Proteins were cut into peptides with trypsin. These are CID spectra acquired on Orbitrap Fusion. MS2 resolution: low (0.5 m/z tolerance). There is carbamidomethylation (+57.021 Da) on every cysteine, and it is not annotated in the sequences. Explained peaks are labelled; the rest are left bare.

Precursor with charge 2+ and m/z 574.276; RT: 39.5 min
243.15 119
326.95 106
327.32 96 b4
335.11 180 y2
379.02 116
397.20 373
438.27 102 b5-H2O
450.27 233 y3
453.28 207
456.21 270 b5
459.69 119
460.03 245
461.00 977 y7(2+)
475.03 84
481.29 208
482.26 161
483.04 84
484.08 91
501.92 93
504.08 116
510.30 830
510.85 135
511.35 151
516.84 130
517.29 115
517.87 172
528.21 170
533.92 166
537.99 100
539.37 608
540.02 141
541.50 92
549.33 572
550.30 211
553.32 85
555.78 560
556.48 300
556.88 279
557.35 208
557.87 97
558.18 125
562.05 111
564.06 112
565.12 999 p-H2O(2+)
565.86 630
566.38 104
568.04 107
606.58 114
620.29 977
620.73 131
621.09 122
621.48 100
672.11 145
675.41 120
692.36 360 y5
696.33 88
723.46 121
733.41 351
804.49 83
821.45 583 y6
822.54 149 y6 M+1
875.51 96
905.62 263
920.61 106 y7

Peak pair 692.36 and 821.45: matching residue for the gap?
The two peaks differ by 129.09; this matches glutamate (E), residue mass 129.04.

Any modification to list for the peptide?
No.

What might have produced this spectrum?
* GGIVELEDCR (99%)

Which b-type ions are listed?
b4 and b5.

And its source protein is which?
Pentatricopeptide repeat (PPR) superfamily protein (AXX17_At1g57940, A0A178WJJ1), residues 102 to 111 (other genes whose proteins hold it: 4).

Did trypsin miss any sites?
Count: 0.

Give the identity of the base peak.
m/z 565.12 is p-H2O(2+): the whole peptide after loss of water.